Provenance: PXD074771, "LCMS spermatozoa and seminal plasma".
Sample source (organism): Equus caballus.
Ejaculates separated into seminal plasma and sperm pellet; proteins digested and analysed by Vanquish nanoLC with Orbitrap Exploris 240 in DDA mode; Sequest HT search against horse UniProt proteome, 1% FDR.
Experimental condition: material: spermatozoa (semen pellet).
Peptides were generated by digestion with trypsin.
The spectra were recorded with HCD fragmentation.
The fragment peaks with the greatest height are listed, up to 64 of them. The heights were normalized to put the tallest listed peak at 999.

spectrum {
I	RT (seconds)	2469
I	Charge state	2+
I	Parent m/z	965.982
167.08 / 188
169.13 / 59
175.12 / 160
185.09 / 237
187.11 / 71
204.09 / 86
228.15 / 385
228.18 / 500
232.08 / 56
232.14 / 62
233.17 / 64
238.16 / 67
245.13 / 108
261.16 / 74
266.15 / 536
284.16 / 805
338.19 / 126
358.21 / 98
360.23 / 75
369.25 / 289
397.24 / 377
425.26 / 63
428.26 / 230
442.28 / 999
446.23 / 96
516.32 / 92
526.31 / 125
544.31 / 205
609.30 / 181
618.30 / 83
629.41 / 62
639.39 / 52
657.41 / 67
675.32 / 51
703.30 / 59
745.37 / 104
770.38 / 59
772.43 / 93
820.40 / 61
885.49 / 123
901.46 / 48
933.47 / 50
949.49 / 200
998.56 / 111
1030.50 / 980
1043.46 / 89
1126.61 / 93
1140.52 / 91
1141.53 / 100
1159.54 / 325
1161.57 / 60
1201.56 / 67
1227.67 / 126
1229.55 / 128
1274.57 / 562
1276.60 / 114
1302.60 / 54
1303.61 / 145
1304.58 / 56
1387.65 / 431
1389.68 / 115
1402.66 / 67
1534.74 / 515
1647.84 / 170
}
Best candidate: PSVIFLDEPSTGMDPVAR
Conf.: very strong, 99%
Mods: none
Formula: C85H135N21O28S
Calculated monoisotopic mass: 1929.9506 Da
Share of listed intensity explained: 63%
Cleavages seen: 10 of 17
Organism: Equus caballus
Peaks accounted for:
  167.08 b2-H2O
  175.12 y1
  185.09 b2
  187.11 int SV
  233.17 int IF-CO
  261.16 int IF
  266.15 b3-H2O
  284.16 b3
  360.23 int VIF
  369.25 a4
  397.24 b4
  425.26 y4-NH3
  442.28 y4
  526.31 b5-H2O
  544.31 b5
  639.39 b6-H2O
  657.41 b6
  745.37 y7
  772.43 b7
  901.46 b8
  1030.50 y10
  1141.53 y11-H2O
  1159.54 y11
  1274.57 y12
  1387.65 y13
  1534.74 y14